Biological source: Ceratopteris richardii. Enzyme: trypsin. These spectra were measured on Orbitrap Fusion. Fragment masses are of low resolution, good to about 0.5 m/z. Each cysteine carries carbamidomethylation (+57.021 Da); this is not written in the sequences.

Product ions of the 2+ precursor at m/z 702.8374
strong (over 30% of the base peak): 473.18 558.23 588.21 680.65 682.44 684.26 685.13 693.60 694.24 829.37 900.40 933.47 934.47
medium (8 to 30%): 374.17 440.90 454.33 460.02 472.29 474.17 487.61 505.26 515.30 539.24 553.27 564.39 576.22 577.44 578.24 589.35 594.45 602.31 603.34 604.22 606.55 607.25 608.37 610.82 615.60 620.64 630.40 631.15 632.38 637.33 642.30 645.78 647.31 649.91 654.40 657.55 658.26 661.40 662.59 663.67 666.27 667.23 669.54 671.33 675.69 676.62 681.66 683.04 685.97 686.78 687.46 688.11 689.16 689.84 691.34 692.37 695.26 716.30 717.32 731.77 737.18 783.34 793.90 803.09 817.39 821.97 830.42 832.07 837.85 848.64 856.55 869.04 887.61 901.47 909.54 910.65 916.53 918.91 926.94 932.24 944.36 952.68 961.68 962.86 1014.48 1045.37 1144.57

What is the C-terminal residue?
Lysine (K).

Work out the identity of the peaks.
| m/z | ion |
|---|---|
| 900.40 | y8 |
| 693.60 | precursor-H2O++ |
| 588.21 | y5 |
| 473.18 | y4 |
| 558.23 | b5-H2O |
| 829.37 | y7 |
| 671.33 | b6-H2O |
| 576.22 | b5 |
| 901.47 | y8 isotope |
| 817.39 | b7 |
| 374.17 | b3-H2O |
| 716.30 | y6 |
| 830.42 | y7 isotope |
| 589.35 | y5 isotope |
| 505.26 | b4 |
| 474.17 | y4 isotope |

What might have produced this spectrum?
EFDIAIQDPDNK
Confidence: almost certain

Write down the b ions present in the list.
b4, b5 and b7.

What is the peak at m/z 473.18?
Identity of m/z 473.18: y4 - the last 4 residues (PDNK), charge 1+.

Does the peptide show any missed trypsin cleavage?
Zero missed sites.